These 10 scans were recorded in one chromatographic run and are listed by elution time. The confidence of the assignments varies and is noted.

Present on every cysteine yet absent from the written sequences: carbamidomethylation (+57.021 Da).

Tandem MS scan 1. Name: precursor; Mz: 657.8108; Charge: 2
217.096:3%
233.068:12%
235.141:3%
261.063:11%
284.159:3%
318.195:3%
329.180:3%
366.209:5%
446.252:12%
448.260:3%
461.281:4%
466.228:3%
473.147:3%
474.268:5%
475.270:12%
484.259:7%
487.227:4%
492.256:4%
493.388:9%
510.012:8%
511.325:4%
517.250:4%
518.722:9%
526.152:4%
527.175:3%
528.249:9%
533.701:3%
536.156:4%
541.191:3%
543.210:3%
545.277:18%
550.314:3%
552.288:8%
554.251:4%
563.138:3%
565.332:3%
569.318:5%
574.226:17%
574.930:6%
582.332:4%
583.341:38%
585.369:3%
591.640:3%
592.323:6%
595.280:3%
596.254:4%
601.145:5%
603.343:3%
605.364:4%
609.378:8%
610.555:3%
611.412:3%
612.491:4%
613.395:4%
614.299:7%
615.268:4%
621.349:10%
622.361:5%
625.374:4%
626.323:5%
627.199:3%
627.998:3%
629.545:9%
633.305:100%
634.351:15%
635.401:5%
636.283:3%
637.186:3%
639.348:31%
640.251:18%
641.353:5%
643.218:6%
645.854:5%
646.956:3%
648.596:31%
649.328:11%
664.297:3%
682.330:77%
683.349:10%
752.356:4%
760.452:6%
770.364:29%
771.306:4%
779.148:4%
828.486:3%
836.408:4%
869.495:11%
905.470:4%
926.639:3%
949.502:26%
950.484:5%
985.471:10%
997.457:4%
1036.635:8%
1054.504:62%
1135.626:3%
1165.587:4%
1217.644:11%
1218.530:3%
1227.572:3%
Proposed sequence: PYGQVHPGISEM
Certainty: very strong
Modified residues: none
Specificity: one end was not made by the enzyme
Peak labels: y6 (633.305), b6 (682.330), y10 (1054.504), y7 (770.364), b9 (949.502), b5 (545.277), b5-NH3 (528.249), y7-H2O (752.356), b11 (1165.587), b8 (836.408), y6-H2O (615.268)

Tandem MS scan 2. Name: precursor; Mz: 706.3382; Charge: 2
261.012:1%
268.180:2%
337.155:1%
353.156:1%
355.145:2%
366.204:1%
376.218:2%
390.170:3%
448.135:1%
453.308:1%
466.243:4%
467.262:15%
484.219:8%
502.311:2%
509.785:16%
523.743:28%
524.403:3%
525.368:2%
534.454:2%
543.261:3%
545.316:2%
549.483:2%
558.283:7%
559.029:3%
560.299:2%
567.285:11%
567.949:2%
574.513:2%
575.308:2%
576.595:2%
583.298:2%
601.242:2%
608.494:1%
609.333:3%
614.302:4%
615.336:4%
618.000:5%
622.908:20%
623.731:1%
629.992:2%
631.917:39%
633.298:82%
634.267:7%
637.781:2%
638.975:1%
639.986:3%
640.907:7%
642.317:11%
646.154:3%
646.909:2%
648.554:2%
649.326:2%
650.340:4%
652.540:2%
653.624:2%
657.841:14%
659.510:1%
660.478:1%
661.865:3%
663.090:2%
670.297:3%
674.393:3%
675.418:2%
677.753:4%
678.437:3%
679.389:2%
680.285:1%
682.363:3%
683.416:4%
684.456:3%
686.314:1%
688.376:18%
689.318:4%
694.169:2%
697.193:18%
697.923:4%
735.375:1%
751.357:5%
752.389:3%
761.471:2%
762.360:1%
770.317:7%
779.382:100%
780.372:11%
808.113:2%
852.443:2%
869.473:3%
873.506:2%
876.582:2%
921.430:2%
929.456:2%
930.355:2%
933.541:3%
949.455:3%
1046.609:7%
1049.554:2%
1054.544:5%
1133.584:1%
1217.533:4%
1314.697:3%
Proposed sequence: not identified

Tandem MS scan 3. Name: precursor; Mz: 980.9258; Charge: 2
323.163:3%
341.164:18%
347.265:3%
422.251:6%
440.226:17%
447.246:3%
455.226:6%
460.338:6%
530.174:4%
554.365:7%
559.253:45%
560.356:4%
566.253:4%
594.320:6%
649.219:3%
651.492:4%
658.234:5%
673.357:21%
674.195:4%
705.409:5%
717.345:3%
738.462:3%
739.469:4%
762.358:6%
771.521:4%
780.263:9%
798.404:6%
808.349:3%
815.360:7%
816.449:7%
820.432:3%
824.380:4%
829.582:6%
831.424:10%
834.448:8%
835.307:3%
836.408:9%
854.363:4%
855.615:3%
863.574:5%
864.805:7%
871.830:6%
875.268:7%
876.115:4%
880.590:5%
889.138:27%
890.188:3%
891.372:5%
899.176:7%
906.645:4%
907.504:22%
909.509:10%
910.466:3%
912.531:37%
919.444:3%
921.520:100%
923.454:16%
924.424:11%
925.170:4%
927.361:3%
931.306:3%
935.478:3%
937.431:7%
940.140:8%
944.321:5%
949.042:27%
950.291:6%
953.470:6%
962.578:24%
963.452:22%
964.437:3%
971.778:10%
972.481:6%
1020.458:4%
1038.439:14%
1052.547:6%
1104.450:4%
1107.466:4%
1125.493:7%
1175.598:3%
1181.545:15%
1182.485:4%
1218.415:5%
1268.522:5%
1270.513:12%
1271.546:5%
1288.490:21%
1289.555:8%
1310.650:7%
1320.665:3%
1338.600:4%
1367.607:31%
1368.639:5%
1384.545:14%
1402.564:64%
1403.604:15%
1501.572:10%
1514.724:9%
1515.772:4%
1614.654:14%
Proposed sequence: LADM[Oxidation]FGEEESYNPDKVT
Certainty: moderate
Peak labels: b12 (1402.564), y12 (1367.607), y6 (673.357), b11 (1288.490), y8 (923.454), y10 (1181.545), b12-H2O (1384.545), b14 (1614.654), b11-H2O (1270.513), y7 (836.408), int NPDK (455.226), b8-H2O (891.372)

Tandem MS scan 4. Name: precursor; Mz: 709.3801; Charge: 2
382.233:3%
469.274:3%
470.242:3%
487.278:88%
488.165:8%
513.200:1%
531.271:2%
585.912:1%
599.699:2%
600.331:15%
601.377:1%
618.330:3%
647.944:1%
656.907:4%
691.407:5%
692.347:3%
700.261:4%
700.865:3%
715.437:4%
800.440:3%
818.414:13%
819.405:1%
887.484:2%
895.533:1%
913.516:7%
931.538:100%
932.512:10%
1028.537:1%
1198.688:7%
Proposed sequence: SEKSVSSIIPGINS
Certainty: strong
Modified residues: none
Specificity: one end was not made by the enzyme
Peak labels: y6 (600.331), b8 (818.414), parent-NH3++ (700.865), y8 (800.440), y9 (887.484), b5 (531.271), b10 (1028.537)

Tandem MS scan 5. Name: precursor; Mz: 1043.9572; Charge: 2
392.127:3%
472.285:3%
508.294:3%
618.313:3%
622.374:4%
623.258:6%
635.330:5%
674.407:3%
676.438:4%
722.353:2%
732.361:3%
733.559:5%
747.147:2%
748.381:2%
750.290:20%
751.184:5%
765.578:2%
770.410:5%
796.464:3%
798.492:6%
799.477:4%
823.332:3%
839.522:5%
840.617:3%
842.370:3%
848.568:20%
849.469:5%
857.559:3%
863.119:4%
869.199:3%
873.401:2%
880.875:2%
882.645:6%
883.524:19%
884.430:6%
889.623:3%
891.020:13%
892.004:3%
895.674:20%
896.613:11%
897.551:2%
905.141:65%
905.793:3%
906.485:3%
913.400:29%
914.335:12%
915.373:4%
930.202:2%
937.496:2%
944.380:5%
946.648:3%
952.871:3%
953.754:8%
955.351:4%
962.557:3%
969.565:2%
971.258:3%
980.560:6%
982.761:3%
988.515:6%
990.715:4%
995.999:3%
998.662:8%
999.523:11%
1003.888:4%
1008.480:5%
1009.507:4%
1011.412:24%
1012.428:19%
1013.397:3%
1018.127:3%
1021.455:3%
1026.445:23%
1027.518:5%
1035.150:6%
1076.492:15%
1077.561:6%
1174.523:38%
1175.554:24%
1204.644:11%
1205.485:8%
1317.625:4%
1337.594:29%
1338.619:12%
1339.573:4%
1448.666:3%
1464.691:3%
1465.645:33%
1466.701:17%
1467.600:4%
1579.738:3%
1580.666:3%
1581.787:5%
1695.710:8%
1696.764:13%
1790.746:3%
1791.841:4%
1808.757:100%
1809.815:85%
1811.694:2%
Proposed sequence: SRTYDM[Oxidation]IQYYQN[Deamidated]DIPY
Certainty: very weak
Peak labels: b14 (1808.757), b9 (1174.523), b11 (1465.645), y7 (913.400), b10 (1337.594), b13 (1695.710), y10 (1317.625), b12 (1580.666), b14-H2O (1790.746)

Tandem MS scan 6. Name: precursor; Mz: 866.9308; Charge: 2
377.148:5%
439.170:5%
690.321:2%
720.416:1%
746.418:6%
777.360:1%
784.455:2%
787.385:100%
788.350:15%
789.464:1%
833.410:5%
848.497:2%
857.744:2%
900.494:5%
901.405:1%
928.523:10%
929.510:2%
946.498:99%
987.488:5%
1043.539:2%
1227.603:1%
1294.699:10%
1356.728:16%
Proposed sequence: HTAEPPLSLPPSEPNF
Certainty: moderate
Peak labels: b9 (946.498), b8 (833.410), y9 (987.488), y6 (690.321), b10 (1043.539)

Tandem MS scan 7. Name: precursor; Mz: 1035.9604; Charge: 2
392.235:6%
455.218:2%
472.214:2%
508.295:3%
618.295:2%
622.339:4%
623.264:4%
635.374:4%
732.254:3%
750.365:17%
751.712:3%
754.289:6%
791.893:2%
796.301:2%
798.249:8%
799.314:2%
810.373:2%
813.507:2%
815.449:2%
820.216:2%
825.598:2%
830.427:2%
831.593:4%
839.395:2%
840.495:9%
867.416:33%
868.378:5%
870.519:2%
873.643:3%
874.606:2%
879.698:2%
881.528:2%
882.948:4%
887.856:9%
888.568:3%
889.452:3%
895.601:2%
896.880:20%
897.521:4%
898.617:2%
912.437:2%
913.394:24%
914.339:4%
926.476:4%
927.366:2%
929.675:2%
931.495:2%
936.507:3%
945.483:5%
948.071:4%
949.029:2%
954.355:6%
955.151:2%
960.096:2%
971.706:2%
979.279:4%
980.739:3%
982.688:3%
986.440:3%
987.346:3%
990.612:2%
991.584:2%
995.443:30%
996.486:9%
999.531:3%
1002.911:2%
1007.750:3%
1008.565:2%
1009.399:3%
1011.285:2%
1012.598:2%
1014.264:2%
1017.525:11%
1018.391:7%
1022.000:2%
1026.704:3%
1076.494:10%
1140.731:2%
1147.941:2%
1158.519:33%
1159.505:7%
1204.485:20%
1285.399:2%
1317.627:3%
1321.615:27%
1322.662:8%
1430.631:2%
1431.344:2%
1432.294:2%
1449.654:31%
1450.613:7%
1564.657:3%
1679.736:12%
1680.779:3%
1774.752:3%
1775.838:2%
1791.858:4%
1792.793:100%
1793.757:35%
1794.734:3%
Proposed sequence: SRTYDMIQYYQN[Deamidated]DIPY
Certainty: weak
Peak labels: b14 (1792.793), b9 (1158.519), b7 (867.416), b11 (1449.654), b8 (995.443), b10 (1321.615), y7 (913.394), b14++ (896.880), b14-H2O (1774.752), b12 (1564.657), y11-H2O (1430.631)

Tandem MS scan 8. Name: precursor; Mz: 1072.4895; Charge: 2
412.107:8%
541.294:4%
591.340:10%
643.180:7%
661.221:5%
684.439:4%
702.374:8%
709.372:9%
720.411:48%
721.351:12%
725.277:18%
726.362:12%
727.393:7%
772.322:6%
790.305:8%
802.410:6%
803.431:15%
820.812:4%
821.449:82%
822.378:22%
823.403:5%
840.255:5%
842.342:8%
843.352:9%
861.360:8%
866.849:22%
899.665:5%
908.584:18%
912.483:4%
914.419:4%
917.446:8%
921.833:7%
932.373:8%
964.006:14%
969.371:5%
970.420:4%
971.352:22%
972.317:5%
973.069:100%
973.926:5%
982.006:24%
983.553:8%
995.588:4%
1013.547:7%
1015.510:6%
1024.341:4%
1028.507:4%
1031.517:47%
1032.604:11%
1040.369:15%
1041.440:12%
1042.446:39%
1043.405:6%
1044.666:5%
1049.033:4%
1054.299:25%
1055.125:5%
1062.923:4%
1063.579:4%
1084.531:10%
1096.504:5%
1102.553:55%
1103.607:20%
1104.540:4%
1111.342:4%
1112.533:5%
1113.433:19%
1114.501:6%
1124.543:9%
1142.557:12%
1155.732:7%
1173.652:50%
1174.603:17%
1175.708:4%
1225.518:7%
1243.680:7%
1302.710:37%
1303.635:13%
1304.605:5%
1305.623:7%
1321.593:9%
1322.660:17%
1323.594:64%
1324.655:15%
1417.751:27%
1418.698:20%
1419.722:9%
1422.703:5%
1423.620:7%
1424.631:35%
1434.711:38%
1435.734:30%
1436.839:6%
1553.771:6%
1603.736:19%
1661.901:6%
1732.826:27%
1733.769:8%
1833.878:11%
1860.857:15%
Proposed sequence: GPEPPLETPLAAEDWETEY
Certainty: very weak
Peak labels: y11 (1323.594), y12 (1424.631), b16 (1732.826), y7 (971.352), y9 (1113.433), b15 (1603.736), y16 (1860.857), b17 (1833.878), b10-H2O (1013.547)

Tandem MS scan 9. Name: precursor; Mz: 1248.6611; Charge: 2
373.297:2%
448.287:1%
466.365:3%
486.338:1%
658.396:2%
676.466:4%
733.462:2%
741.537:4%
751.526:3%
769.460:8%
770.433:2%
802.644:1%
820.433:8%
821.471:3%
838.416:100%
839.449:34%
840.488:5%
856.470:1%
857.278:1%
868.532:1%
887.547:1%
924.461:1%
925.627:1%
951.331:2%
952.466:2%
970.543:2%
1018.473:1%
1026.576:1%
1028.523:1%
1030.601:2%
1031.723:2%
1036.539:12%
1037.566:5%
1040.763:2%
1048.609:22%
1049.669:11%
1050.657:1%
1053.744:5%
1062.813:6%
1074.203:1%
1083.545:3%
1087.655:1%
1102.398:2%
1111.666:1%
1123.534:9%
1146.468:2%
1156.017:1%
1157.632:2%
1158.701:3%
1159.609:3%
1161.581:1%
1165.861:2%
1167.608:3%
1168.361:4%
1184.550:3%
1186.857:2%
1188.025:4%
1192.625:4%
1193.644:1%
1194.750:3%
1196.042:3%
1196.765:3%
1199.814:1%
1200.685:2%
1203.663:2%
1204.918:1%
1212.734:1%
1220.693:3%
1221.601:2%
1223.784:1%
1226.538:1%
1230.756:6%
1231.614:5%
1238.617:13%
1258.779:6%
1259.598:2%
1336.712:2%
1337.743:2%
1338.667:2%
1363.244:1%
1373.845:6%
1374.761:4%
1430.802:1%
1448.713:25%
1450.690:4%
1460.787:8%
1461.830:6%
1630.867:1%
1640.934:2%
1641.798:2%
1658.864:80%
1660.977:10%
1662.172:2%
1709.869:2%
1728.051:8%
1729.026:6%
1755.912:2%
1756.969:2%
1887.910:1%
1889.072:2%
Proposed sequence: HLIASSCPGLSDPLPLPPGTLPLGS
Certainty: very weak
Peak labels: b16 (1658.864), b14 (1448.713), y11 (1048.609), b10 (1036.539), y15 (1460.787), b23++ (1167.608), y11-H2O (1030.601), b17 (1755.912), a16 (1630.867)

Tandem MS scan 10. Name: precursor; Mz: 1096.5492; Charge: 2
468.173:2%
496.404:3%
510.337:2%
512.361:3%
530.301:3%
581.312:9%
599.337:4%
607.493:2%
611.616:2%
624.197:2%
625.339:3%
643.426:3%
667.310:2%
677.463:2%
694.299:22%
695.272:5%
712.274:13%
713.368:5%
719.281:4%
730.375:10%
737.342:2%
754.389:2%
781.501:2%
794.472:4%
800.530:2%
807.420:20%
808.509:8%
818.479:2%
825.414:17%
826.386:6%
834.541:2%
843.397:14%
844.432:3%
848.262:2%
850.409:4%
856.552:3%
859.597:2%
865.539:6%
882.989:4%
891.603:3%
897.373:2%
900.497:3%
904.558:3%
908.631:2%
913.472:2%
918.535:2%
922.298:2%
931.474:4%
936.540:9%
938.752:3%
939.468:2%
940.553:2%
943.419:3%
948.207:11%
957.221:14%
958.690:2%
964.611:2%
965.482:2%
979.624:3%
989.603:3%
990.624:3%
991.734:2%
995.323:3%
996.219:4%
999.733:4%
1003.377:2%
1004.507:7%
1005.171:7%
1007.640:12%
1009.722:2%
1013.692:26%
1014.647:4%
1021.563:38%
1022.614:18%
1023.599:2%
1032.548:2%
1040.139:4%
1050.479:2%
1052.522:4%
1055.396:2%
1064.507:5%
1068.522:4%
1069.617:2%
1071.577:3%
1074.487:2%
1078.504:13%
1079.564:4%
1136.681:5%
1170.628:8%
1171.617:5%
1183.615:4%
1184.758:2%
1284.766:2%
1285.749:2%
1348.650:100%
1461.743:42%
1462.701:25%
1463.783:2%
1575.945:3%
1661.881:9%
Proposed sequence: no reliable match

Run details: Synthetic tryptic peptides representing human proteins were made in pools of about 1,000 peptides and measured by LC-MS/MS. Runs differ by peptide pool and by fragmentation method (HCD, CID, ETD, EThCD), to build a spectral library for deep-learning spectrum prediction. Experimental condition: run type: standard; material: synthetic tryptic peptide pool. The mass spectrometer used was Orbitrap Fusion ETD, with CID as the fragmentation method. Source: synthetic peptides.